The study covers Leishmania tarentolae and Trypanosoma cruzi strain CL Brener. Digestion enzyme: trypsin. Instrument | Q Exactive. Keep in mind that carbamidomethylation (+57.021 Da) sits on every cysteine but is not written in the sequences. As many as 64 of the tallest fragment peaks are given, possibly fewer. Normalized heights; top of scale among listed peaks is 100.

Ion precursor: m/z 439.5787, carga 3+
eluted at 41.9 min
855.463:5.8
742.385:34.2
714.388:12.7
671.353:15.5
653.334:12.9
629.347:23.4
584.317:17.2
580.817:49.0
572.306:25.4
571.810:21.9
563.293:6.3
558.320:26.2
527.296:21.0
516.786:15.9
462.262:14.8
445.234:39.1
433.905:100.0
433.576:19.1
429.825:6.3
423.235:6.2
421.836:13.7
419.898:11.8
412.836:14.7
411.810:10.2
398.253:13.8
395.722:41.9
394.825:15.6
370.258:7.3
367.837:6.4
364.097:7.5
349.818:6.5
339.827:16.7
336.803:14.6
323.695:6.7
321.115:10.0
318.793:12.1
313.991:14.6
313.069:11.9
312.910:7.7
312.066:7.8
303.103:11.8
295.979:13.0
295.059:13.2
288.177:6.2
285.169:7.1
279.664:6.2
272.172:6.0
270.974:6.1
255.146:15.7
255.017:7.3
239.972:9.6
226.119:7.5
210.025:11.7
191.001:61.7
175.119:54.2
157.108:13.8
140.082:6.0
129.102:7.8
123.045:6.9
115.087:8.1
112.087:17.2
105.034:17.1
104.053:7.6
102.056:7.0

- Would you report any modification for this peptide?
  No, nothing to report.

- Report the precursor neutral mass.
  Take the m/z, subtract 1.00728, multiply what remains by 3, and you get 1315.714 Da.

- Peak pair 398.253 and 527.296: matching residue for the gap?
  The gap comes to 129.043. The residue that fits is glutamate (E), residue mass 129.043.

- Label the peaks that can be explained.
  y1 = 175.12, y3 = 462.26, y4++ = 288.18, y5++ = 323.70, y7++ = 395.72, y9++ = 516.79, y10++ = 580.82, b2 = 285.17, b3 = 398.25, b4 = 527.30, b5 = 584.32, b6 = 671.35, b7 = 742.39, b8 = 855.46, b10++ = 571.81, y1-H2O = 157.11, y3-NH3 = 445.23, y4-NH3 = 558.32, y4-NH3++ = 279.66, y10-NH3++ = 572.31, b4-H2O++ = 255.15, b6-H2O = 653.33, b10-NH3++ = 563.29, a3 = 370.26, a7 = 714.39, precursor-H2O+++ = 433.58, precursor-NH3+++ = 433.91, imm(E) = 102.06, imm(M) = 104.05, imm(R-NH3) = 112.09

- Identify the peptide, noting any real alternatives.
  RQLEGSAIMRR, very high, 99%

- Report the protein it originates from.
  Small ribosomal subunit protein uS4 (Tc00.1047053508543.30, Q4DSJ7, Trypanosoma cruzi), residues 68 to 78 (not unique: other genes encoding it, 1).

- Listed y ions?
  y1, y3, y4, y5, y7, y9 and y10.

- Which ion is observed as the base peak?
  Identity of m/z 433.905: precursor-NH3+++ - the whole peptide after loss of ammonia.

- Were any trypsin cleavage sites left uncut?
  After R1 and R10; 2 in total.